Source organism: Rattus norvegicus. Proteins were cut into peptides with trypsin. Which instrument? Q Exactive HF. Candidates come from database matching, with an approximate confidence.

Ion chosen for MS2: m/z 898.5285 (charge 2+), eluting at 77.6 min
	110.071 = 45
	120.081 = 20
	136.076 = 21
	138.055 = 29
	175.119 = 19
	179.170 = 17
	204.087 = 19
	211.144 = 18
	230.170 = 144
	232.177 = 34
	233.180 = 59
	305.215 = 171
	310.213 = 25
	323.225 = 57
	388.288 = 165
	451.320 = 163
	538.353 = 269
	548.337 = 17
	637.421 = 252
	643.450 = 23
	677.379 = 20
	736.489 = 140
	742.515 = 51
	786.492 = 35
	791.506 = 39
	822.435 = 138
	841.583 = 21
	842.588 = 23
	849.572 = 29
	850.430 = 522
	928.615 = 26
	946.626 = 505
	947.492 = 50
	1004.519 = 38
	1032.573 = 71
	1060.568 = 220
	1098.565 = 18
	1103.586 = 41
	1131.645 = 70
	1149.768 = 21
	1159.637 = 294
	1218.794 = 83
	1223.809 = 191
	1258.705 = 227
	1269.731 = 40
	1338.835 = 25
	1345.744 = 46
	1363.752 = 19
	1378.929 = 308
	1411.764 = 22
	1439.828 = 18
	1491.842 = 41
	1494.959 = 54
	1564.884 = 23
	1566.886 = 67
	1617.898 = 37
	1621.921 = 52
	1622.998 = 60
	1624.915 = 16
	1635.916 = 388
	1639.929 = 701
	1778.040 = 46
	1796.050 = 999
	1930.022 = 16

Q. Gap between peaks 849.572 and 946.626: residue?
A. Observed difference: 97.054. Matching residue: proline (P). Residue mass: 97.053.

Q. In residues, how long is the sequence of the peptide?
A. Residues: 10.

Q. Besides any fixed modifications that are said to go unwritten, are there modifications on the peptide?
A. Yep: acetylation on the N-terminus, a TMTpro tag on K4 and a TMTpro tag on K10.

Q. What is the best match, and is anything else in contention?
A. (+42.01)-MEDK(+304.21)PLVVSK(+304.21), probability 99%

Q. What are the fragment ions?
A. {"int PL": 211.144, "cleaved tag": 305.215, "int PLV": 310.213, "y1": 451.320, "y2": 538.353, "int DK(+304.21)": 548.337, "y3": 637.421, "int K(+304.21)PL": 643.450, "int EDK(+304.21)": 677.379, "y4": 736.489, "int K(+304.21)PLV": 742.515, "a4": 822.435, "y5": 849.572, "b4": 850.430, "y6-H2O": 928.615, "y6": 946.626, "b5": 947.492, "a6": 1032.573, "b6": 1060.568, "a7": 1131.645, "b7": 1159.637, "b8": 1258.705, "b9": 1345.744, "y7": 1378.929, "y9": 1622.998, "prec": 1796.050}

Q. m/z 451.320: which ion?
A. m/z 451.320 corresponds to y1, i.e. the last residue (K), charge 1+.